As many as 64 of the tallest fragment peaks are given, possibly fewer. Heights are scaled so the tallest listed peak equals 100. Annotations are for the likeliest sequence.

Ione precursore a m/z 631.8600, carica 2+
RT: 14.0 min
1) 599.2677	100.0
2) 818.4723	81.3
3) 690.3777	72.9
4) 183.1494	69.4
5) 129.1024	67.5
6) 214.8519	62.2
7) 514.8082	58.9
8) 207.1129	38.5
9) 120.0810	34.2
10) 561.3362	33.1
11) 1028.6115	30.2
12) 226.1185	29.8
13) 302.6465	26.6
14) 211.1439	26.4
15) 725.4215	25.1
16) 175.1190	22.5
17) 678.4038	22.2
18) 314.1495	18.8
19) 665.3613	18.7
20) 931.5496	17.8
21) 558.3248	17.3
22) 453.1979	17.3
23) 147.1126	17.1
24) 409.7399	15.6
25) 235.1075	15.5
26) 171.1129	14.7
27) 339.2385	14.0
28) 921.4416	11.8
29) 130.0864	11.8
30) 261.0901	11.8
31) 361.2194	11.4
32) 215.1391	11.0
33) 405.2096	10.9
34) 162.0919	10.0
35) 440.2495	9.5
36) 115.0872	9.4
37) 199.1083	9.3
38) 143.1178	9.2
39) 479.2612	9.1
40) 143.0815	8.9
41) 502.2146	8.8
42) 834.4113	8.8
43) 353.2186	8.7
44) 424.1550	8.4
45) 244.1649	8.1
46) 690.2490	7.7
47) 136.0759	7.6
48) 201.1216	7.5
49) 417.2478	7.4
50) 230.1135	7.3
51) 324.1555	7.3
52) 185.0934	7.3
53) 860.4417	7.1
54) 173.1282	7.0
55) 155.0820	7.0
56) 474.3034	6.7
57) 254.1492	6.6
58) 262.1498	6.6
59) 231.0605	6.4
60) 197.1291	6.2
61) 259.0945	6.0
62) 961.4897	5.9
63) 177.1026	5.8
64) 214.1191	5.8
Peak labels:
F immonium: 120.0810
y1: 175.1190
a2: 207.1129
b2: 235.1075
y2: 262.1498
b3-H2O: 314.1495
internal PIK: 339.2385
y3: 361.2194
y7++: 409.7399
y4: 474.3034
y9++: 514.8082
y10++: 558.3248
y5: 561.3362
y6: 690.3777
y7: 818.4723
y8: 931.5496
y9: 1028.6115
Likeliest peptide: FSPIKESIVSR (0.99)
Mods: none | Calculated mass: 1261.7030 Da | Explained intensity: 39% | Backbone bonds with an ion: 10 of 10 | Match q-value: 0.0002 | From protein: Thiamine thiazole synthase, chloroplastic (LOC100841709, I1GTU4) | Position in protein: 58-68 | Stretches of unproven order: none

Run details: Taxonomy: Brachypodium distachyon. Co-IP eluates run briefly on 12.5% SDS-PAGE, excised as single band, reduced, alkylated, in-gel trypsin digested; nanoLC on C18 PepMap 25 cm, 30 min gradient; Q Exactive HF-X top-15 DDA with HCD. Recorded for this sample: material: leaf; health: healthy; extract: co-immunoprecipitation eluate, in-gel trypsin digest. The protease used was trypsin. How were the ions fragmented? By HCD.